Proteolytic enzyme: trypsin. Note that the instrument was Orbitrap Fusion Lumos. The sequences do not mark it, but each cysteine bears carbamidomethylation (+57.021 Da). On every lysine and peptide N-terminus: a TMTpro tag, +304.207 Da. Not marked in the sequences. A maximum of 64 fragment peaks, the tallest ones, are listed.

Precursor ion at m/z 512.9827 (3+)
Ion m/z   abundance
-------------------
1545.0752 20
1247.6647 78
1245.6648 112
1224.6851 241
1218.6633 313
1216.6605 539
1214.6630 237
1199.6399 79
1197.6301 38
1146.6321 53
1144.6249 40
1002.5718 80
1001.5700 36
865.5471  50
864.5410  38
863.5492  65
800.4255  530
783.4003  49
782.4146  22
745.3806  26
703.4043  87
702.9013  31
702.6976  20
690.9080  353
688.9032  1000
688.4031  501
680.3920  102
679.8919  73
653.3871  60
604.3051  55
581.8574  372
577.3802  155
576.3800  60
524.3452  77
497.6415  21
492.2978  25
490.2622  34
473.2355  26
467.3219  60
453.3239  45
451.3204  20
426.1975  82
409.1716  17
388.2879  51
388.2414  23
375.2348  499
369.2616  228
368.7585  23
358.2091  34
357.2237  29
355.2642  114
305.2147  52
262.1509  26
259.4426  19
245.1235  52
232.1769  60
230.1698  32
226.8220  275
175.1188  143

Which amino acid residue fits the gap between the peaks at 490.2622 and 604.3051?
Here the gap is 114.0429, a match for asparagine (N) with its residue mass of 114.0429.

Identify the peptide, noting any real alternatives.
{"KPVNDLSR": "99%"}

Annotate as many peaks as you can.
m/z 175.1188: y1
m/z 245.1235: y2-NH3
m/z 262.1509: y2
m/z 305.2147: whole tag
m/z 357.2237: y3-H2O
m/z 358.2091: y3-NH3
m/z 369.2616: b1^2
m/z 375.2348: y3
m/z 426.1975: int(PVND)
m/z 467.3219: b3^2
m/z 473.2355: y4-NH3
m/z 490.2622: y4
m/z 524.3452: b4^2
m/z 581.8574: b5^2
m/z 604.3051: y5
m/z 782.4146: y7-H2O
m/z 783.4003: y7-NH3
m/z 800.4255: y7

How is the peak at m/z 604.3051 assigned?
m/z 604.3051 is y5: the last 5 residues (NDLSR), charge 1+.